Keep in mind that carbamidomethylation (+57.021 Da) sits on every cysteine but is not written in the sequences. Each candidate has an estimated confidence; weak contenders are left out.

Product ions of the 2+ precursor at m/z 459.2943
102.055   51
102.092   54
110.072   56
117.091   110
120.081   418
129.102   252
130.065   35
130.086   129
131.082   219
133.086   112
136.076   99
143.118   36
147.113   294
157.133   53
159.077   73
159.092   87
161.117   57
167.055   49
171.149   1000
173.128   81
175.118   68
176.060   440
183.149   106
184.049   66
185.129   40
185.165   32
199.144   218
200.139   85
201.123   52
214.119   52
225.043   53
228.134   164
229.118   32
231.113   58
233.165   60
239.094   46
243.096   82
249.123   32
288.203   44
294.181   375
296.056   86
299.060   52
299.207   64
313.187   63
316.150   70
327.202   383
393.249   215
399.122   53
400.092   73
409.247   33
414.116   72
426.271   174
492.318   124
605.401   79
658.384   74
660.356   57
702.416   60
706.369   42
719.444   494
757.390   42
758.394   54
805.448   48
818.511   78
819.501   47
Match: VVNLVVFK
Probability: 0.99
Competing matches: none
Mods: none | Precursor error: -0.6 ppm | Cleavages seen: 7 of 7 | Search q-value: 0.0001 | Species: Danio rerio | Precursor neutral mass: 916.574 Da
Peak assignments:
- 120.08: imm(F)
- 129.10: y1-H2O
- 130.09: y1-NH3
- 147.11: y1
- 171.15: a2
- 199.14: b2
- 200.14: int. NL-CO
- 214.12: int. VN
- 228.13: int. NL
- 294.18: y2
- 313.19: b3
- 327.20: int. VNL
- 393.25: y3
- 409.25: b4-NH3
- 426.27: b4
- 492.32: y4
- 605.40: y5
- 702.42: y6-NH3
- 719.44: y6
- 818.51: y7

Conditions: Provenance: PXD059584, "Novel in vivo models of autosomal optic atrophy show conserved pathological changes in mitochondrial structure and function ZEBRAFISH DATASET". Biological source: Danio rerio. Sample conditions: material: larval heads. Protein digestion was performed with trypsin. Instrument of acquisition: Q Exactive. Note that fragments of known charge are reported as if singly charged.